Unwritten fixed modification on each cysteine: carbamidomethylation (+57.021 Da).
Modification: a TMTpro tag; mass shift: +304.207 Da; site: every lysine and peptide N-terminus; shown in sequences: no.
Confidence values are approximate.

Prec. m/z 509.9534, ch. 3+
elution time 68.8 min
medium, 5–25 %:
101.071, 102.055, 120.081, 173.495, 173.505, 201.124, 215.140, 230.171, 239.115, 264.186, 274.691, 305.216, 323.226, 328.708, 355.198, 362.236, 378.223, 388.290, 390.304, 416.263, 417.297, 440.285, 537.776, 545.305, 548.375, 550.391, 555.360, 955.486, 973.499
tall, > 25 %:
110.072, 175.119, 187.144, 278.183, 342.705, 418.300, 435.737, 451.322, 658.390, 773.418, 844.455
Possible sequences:
#1 LHEADLELQR, 0.99
Calculated monoisotopic mass: 1526.8377 Da | Bonds covered: 8 of 9 | Species: Mus musculus | Residues the ladder does not order: L8-Q9
Fragment matches: 175.119: y1 | 416.263: y3 | 545.305: y4 | 658.390: y5 | 773.418: y6 | 844.455: y7 | 973.499: y8 | 418.300: b1 | 555.360: b2 | 278.183: b2(2+) | 342.705: b3(2+) | 378.223: b4(2+) | 435.737: b5(2+) | 955.486: y8-18 | 390.304: a1 | 101.071: imm. Q | 102.055: imm. E | 110.072: imm. H | 305.216: cleaved tag

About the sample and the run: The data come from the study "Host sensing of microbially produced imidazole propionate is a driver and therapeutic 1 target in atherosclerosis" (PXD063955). Sampled organism(s): Mus musculus. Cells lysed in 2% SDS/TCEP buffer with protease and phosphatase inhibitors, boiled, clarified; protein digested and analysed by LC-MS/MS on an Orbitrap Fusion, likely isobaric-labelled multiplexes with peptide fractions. The peptides come from proteins digested with trypsin. For these measurements the instrument was Orbitrap Fusion and fragmentation was done by HCD.